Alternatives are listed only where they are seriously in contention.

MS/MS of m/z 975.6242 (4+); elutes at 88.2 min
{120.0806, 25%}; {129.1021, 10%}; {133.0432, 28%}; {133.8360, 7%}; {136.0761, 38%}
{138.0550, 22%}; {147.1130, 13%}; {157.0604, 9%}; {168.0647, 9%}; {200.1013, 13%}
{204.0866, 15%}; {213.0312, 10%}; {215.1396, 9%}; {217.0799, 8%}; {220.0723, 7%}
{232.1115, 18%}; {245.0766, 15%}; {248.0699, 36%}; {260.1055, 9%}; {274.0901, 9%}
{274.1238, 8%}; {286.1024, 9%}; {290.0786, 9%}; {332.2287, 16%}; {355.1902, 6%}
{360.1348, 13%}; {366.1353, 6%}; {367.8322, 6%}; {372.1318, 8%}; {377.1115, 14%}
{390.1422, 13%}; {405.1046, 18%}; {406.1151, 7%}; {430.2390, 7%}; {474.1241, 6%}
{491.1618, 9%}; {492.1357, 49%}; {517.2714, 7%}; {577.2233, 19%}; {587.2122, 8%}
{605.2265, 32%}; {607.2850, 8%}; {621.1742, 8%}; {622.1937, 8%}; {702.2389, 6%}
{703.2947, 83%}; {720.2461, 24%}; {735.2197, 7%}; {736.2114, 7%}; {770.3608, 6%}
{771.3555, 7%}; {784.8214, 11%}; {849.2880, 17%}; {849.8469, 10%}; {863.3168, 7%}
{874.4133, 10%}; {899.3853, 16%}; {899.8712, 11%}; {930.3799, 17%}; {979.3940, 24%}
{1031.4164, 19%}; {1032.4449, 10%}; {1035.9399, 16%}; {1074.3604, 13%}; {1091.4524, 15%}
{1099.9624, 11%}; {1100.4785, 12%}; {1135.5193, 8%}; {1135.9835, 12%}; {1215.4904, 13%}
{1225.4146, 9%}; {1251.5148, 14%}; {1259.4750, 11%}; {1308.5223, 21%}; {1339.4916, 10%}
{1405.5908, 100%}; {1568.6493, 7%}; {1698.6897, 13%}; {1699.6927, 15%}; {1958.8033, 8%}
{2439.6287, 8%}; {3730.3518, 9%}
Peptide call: SC(+57.02)EDIDEC(+57.02)SENM(+15.99)C(+57.02)AQLC(+57.02)VNYPGGYTC(+57.02)YC(+57.02)DGKK - 60%; or SC(+57.02)EDIDEC(+57.02)SENMC(+57.02)AQLC(+57.02)VNYP(+15.99)GGYTC(+57.02)YC(+57.02)DGKK - 35%
Protein's organism: Homo sapiens
Ion assignments under the best match: [(1405.5908, "y12"), (703.2947, "y12++"), (492.1357, "b4"), (136.0761, "immonium Y"), (248.0699, "b2"), (605.2265, "b5"), (133.0432, "immonium C(cam)"), (720.2461, "b6"), (1308.5223, "y11"), (577.2233, "a5"), (1031.4164, "y8"), (232.1115, "internal C(+57.02)V-CO"), (405.1046, "internal C(+57.02)ED"), (849.2880, "b7"), (930.3799, "y7"), (332.2287, "y3"), (245.0766, "internal ED"), (377.1115, "b3"), (1251.5148, "y10"), (360.1348, "internal C(+57.02)AQ"), (200.1013, "internal AQ"), (147.1130, "y1"), (784.8214, "y13++"), (129.1021, "y1-H2O"), (1225.4146, "b10"), (260.1055, "internal C(+57.02)V"), (290.0786, "internal C(+57.02)E"), (217.0799, "internal SE"), (274.1238, "internal LC(+57.02)"), (607.2850, "y5"), (587.2122, "b5-H2O"), (1568.6493, "y13"), (220.0723, "a2"), (474.1241, "b4-H2O"), (770.3608, "y6"), (702.2389, "b6-H2O")]

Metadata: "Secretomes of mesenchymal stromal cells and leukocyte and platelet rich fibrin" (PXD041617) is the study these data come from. The sample analysed here came from Homo sapiens. Conditions of this sample: material: L-PRF conditioned medium; extract: conditioned medium, 3 kDa ultrafiltration. Digestion was done with trypsin. Which instrument and fragmentation? LTQ Orbitrap Elite and HCD.